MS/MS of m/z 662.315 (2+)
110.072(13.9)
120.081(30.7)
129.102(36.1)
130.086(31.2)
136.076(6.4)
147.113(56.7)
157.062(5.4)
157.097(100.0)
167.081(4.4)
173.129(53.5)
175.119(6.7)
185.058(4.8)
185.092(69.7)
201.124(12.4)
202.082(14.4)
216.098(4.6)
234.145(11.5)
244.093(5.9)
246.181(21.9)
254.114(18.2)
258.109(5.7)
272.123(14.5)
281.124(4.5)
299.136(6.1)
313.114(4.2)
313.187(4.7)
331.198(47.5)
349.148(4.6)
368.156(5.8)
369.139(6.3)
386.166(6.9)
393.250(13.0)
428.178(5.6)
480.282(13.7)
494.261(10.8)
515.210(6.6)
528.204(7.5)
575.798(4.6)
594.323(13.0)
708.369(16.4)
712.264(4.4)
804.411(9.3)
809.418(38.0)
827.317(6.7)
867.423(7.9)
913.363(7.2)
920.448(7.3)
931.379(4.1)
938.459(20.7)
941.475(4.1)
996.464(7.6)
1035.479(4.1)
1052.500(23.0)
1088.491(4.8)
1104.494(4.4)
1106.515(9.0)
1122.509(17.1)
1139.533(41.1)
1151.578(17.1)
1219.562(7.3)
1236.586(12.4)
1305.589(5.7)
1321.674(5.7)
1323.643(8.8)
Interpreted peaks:
147.113: y1
246.181: y2
393.250: y3
480.282: y4
594.323: y5
708.369: y6
809.418: y7
938.459: y8
1052.500: y9
1139.533: y10
1236.586: y11
185.092: b2
272.123: b3
386.166: b4
515.210: b5
931.379: b9
129.102: y1-H2O
130.086: y1-NH3
920.448: y8-H2O
1035.479: y9-NH3
1122.509: y10-NH3
1219.562: y11-NH3
167.081: b2-H2O
254.114: b3-H2O
368.156: b4-H2O
369.139: b4-NH3
827.317: b8-NH3
913.363: b9-H2O
157.097: a2
202.082: internal-SN
216.098: internal-TN
244.093: internal-NE
281.124: internal-PSN-H2O
299.136: internal-PSN
428.178: internal-PSNE
120.081: imm F
Best match: SPSNETNNSFVK - 0.99
Elemental formula: C55H86N16O22; Calculated monoisotopic mass: 1322.6103 Da; Matched intensity: 70%; Cleavages seen: 11 of 11; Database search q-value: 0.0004; Precursor neutral mass: 1322.615 Da

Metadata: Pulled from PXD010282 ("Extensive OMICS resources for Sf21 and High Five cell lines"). Organisms in this study: Spodoptera frugiperda and Trichoplusia ni. Sample conditions: strain: Sf21; material: cells; extract: tryptic peptides, high pH reversed-phase prefractionated; method: MaxQuant Andromeda peak list, HCD FTMS. The protein sample was treated with trypsin for digestion. Peaks come from MaxQuant's processed lists, in which most multiply charged fragments are given as 1+.